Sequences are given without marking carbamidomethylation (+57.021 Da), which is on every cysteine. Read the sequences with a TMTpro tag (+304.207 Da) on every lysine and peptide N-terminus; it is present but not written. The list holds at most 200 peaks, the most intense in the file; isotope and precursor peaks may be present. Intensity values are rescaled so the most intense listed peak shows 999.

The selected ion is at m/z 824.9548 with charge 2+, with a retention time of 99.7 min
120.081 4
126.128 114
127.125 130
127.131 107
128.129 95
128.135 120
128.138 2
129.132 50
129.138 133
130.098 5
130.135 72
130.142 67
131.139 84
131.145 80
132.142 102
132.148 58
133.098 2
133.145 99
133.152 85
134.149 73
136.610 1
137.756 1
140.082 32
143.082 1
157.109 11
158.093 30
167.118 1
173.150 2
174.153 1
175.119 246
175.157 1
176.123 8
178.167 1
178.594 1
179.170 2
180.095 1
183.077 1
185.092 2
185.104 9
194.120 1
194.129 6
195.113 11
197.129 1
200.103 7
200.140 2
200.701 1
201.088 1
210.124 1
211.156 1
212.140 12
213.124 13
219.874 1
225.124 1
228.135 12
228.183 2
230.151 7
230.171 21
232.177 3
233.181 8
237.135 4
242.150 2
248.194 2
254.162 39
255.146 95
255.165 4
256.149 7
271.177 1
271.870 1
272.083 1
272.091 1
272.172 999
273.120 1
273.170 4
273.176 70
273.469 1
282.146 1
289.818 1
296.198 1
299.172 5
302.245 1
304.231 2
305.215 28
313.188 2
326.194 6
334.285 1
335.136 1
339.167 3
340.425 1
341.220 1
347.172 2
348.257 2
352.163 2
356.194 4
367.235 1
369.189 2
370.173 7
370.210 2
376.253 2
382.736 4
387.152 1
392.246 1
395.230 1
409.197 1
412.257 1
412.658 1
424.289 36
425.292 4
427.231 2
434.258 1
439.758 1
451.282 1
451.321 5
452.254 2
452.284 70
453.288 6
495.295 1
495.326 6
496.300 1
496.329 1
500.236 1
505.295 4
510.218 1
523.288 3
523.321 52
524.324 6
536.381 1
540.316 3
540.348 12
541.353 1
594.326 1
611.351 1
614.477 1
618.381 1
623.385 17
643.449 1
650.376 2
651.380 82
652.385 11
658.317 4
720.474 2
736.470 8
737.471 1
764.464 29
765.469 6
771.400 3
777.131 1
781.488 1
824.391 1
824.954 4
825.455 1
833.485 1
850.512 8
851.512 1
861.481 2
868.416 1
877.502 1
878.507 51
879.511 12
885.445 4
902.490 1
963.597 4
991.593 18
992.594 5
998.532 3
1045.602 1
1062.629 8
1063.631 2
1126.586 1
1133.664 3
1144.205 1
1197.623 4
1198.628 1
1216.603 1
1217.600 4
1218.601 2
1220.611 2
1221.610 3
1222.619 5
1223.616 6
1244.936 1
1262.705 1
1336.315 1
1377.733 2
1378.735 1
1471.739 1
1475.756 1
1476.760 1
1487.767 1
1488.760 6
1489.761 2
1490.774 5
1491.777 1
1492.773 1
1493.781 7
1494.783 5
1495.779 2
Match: FAQLNLAAEDPR
P(correct): 99%
PTMs: only the fixed ones; Chemical formula: C67[13C]7H118N18[15N]2O22; Error: +2.7 ppm; Explained intensity: 92%; Backbone bonds with an ion: 11 of 11; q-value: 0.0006; Species: Rattus norvegicus; Precursor neutral mass: 1647.895 Da
Interpreted peaks: F immonium = 120.081, reporter = 126.128, reporter = 127.125, reporter = 127.131, reporter = 128.129, reporter = 128.135, reporter = 128.138, reporter = 129.132, reporter = 129.138, reporter = 130.135, reporter = 130.142, reporter = 131.139, reporter = 131.145, reporter = 132.142, reporter = 132.148, reporter = 133.145, reporter = 133.152, reporter = 134.149, int. AA = 143.082, y_1-18 = 157.109, y_1-17 = 158.093, y_1 = 175.119, y_1 iso1 = 176.123, int. AE-18 = 183.077, int. AQ = 200.103, int. LN-28 = 200.140, int. AE = 201.088, int. LN = 228.135, int. QL = 242.150, y_2-18 = 254.162, y_2-17 = 255.146, y_2-18 iso1 = 255.165, y_2-17 iso1 = 256.149, y_2 = 272.172, y_2 iso1 = 273.176, int. NLA = 299.172, intact tag = 305.215, int. AQL = 313.188, int. LNL = 341.220, int. QLN = 356.194, y_3-18 = 369.189, y_3-17 = 370.173, int. NLAA = 370.210, int. AAED = 387.152, int. LNLA = 412.257, a_1 = 424.289, a_1 iso1 = 425.292, int. AQLN = 427.231, b_1 = 452.284, b_1 iso1 = 453.288, a_2 = 495.326, a_2 iso1 = 496.329, b_2 = 523.321, b_2 iso1 = 524.324, a_3 = 623.385, b_3 = 651.380, b_3 iso1 = 652.385, y_6 = 658.317, a_4 = 736.470, a_4 iso1 = 737.471, b_4 = 764.464, b_4 iso1 = 765.469, y_7 = 771.400, prec^2 = 824.954, prec^2 iso1 = 825.455, a_5 = 850.512, a_5 iso1 = 851.512, b_5-17 = 861.481, y_8-17 = 868.416, b_5 = 878.507, b_5 iso1 = 879.511, y_8 = 885.445, a_6 = 963.597, b_6 = 991.593, b_6 iso1 = 992.594, y_9 = 998.532, b_7-17 = 1045.602, b_7 = 1062.629, b_7 iso1 = 1063.631, y_10 = 1126.586, b_8 = 1133.664, y_11 = 1197.623, y_11 iso1 = 1198.628, b_9 = 1262.705, b_10 = 1377.733, b_10 iso1 = 1378.735

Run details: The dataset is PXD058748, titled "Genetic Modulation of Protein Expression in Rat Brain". The sample derives from Rattus norvegicus. Conditions of this sample: material: whole brain. Digestion of the proteins employed trypsin. MS2 spectra: HCD, acquired on Orbitrap Fusion.